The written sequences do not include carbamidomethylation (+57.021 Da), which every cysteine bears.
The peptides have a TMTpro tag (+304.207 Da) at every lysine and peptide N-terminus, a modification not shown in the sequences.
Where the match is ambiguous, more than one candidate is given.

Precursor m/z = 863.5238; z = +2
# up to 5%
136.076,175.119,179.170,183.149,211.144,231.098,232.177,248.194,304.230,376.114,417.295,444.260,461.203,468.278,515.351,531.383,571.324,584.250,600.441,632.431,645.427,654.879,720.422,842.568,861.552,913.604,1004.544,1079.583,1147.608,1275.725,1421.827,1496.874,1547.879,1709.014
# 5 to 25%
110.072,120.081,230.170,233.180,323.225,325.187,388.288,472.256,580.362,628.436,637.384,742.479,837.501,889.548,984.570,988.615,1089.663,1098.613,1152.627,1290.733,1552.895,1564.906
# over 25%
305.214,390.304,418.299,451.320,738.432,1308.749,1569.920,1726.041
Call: LPLNFVTGEK
Assignment confidence: 99%
Molecular formula: C68[13C]14H134N14[15N]4O21 | Cleavages seen: 9 of 9 | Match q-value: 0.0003 | From protein: N-alpha-acetyltransferase 16, NatA auxiliary subunit (NAA16, A0A9F2R8W4)
Fragment assignments:
120.081: imm(F)
183.149: internal PL-CO
211.144: internal PL
305.214: tag ion
325.187: internal PLN
390.304: a1
418.299: b1
451.320: y1
472.256: internal PLNF
515.351: b2
571.324: internal PLNFV
580.362: y2
600.441: a3
628.436: b3
637.384: y3
654.879: y9²⁺
720.422: y4-H2O
738.432: y4
742.479: b4
837.501: y5
861.552: a5
889.548: b5
984.570: y6
988.615: b6
1089.663: b7
1098.613: y7
1275.725: b9
1290.733: y9-H2O
1308.749: y9
1726.041: prec

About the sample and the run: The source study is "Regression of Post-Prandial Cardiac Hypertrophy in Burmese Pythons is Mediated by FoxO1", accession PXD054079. The analysed material came from Python bivittatus. The sample: material: heart ventricle tissue; mixed: pooled feeding timepoints (TMT multiplex). The peptides result from digestion with trypsin. Instrument = Q Exactive HF-X. Fragments with a clear isotope pattern were recalculated as singly charged ions.